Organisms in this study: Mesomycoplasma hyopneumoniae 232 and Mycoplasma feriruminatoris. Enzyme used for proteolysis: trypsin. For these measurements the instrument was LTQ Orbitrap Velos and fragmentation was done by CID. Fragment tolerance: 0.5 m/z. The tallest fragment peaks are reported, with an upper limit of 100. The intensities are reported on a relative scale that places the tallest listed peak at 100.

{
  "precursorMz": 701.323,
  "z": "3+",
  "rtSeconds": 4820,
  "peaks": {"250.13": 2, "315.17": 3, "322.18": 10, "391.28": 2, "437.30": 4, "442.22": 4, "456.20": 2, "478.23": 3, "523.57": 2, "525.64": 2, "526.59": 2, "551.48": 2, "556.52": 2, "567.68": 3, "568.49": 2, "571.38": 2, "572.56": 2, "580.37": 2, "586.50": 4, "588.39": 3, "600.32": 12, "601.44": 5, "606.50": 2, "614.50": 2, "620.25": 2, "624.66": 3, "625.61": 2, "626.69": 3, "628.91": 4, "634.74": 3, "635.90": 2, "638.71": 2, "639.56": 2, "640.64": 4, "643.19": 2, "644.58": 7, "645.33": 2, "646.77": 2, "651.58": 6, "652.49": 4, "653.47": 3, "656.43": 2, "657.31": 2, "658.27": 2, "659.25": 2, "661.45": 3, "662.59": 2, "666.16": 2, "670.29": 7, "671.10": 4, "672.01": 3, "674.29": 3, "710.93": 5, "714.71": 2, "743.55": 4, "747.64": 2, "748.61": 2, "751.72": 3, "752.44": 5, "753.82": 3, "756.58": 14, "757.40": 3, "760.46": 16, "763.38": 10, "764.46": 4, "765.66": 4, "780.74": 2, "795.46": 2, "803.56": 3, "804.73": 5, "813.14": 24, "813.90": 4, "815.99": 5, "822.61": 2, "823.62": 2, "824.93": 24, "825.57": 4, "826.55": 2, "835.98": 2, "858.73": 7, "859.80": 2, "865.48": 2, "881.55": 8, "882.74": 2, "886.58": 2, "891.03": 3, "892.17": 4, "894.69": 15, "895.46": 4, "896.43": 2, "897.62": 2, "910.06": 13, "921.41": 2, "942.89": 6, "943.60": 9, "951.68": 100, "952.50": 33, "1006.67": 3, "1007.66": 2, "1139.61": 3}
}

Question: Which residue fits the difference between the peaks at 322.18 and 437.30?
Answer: It works out to 115.12, which fits aspartate (D) (residue mass 115.03).

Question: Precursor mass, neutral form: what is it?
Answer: 2100.947 Da, which is the difference m/z − 1.00728 multiplied by 3.

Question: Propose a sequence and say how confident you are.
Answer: TVNYIDFDKNEYYDFR
Conf.: 99%

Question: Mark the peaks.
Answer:
b3 315.17
y2 322.18
y3 437.30
b4 478.23
y4 600.32
y4 isotope 601.44
y11++ 756.58
y5 763.38
y5 isotope 764.46
y12++ 813.14
y13++ 894.69
y14++ 951.68

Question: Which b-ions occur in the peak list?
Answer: b3 and b4.

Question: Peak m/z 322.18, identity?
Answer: m/z 322.18 is assigned as y2, that is, the last 2 residues (FR), charge 1+.

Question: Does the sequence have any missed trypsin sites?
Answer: Cleavage was missed after K9, for a total of 1.